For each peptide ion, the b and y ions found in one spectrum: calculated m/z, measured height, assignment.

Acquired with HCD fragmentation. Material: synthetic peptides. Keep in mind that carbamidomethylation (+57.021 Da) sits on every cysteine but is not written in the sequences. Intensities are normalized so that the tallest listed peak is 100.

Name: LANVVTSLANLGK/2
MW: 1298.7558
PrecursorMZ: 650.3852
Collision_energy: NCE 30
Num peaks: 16
147.1128 9 y1
185.1284 23 b2
204.1343 8 y2
299.1714 63 b3
317.2183 7 y3
398.2398 36 b4
431.2613 10 y4
497.3082 7 b5
502.2984 14 y5
615.3824 10 y6
685.3879 6 b7
702.4145 21 y7
803.4622 89 y8
902.5306 100 y9
1001.5990 16 y10
1115.6418 14 y11

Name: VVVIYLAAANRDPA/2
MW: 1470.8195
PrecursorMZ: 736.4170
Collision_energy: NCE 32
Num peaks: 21
187.1077 36 y2
199.1441 92 b2
298.2125 92 b3
302.1347 5 y3
411.2966 23 b4
458.2358 8 y4
572.2787 26 y5
574.3599 14 b5
643.3158 42 y6
687.4440 4 b6
714.3529 67 y7
758.4811 2 b7
785.3900 100 y8
829.5182 2 b8
898.4741 67 y9
1061.5375 88 y10
1170.6993 5 b11
1174.6215 32 y11
1273.6899 22 y12
1285.7263 27 b12
1372.7583 1 y13

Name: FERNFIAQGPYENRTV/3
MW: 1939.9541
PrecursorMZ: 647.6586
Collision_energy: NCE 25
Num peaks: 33
118.0863 3 y1
219.1339 4 y2
277.1183 3 b2
347.6690 5 b5^2
375.2350 3 y3
404.2110 10 b6^2
433.2194 4 b3
439.7220 89 y7^2
439.7296 89 b7^2
468.2327 50 y8^2
489.2780 19 y4
503.7589 17 b8^2
532.2620 31 y9^2
532.2696 31 b9^2
547.2623 3 b4
567.7805 5 y10^2
580.7960 2 b10^2
618.3206 28 y5
624.3226 1 y11^2
662.3276 1 b11^2
694.3307 18 b5
781.3839 20 y6
807.4148 31 b6
832.9288 1 y14^2
861.9210 2 b14^2
878.4366 100 y7
878.4519 100 b7
912.4448 2 b15^2
935.4581 73 y8
1006.5105 31 b8
1063.5167 41 y9
1063.5320 41 b9
1134.5538 11 y10